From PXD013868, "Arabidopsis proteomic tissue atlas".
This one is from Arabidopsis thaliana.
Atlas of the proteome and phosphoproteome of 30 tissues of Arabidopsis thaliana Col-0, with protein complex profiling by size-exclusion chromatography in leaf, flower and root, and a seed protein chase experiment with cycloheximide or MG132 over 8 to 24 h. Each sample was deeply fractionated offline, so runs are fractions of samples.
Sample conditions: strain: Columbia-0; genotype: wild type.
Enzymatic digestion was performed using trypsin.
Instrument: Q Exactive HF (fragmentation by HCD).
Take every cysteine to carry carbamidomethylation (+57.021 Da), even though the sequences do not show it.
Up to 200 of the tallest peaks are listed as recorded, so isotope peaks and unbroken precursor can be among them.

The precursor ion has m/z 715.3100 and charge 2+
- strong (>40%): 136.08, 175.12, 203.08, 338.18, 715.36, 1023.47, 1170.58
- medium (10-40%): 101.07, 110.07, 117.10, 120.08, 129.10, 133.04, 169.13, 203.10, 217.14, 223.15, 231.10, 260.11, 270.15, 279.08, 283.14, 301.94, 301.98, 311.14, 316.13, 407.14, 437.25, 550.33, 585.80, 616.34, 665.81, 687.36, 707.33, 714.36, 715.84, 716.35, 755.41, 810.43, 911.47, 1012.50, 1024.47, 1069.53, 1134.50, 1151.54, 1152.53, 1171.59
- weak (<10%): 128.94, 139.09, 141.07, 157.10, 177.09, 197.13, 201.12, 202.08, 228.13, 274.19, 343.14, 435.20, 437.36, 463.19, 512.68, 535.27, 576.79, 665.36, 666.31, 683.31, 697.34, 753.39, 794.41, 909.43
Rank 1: M(ox)MQNDEDLVYR
P(correct): 60%
Alternatives: MM(ox)QNDEDLVYR (40%)
Same sequence; the site is what is uncertain.
Ions assigned for the leading candidate: {"175.12": "y1", "338.18": "y2", "437.25": "y3", "550.33": "y4", "665.36": "y5", "794.41": "y6", "909.43": "y7", "1023.47": "y8", "1151.54": "y9", "279.08": "b2", "407.14": "b3", "1134.50": "y9-NH3", "343.14": "b3-CH4SO", "683.31": "parent-CH4SO++", "101.07": "Imm-Q", "136.08": "Imm-Y", "1024.47": "y8 iso1"}